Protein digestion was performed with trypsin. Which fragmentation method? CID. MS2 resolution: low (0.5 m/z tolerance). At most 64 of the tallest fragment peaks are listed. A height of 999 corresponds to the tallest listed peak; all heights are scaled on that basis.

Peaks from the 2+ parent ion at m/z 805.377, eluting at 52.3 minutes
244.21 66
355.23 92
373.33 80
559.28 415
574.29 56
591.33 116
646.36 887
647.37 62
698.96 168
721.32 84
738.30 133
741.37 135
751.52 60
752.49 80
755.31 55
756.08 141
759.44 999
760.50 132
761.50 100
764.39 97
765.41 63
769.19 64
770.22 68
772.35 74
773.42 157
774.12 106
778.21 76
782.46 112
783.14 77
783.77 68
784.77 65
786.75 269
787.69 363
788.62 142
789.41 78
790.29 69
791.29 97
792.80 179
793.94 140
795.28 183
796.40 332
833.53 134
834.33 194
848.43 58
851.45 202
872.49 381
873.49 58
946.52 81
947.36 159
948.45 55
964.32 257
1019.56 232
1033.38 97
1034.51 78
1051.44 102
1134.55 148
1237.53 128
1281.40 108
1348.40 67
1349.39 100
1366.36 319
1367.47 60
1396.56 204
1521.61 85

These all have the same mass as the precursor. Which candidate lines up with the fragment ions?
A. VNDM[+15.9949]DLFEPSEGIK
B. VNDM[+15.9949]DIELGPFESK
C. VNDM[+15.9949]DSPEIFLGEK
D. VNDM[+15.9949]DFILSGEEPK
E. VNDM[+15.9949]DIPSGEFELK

It's D: VNDM[+15.9949]DFILSGEEPK. Per candidate, the matched b and y ions number 9 for A, 9 for B, 7 for C, 19 for D and 7 for E.

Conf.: 99%
Matched peaks:
244.21,y2 +PK
373.33,y3 +E
559.28,y5 +GE
646.36,y6 +S
759.44,y7 +L
872.49,y8 +I
1019.56,y9 +F
1134.55,y10 +D
1396.56,y12 +DM[+15.9949]
698.96,y12^2+
756.08,y13^2+ +N
591.33,b5
738.30,b6 +F
851.45,b7 +I
964.32,b8 +L
1051.44,b9 +S
1237.53,b11 +GE
355.23,y3-H2O
741.37,y7-H2O
574.29,b5-NH3
721.32,b6-NH3
834.33,b7-NH3
946.52,b8-H2O
947.36,b8-NH3
1033.38,b9-H2O
796.40,precursor-H2O^2+
647.37,y6 iso1
760.50,y7 iso1
873.49,y8 iso1
948.45,b8-NH3 iso1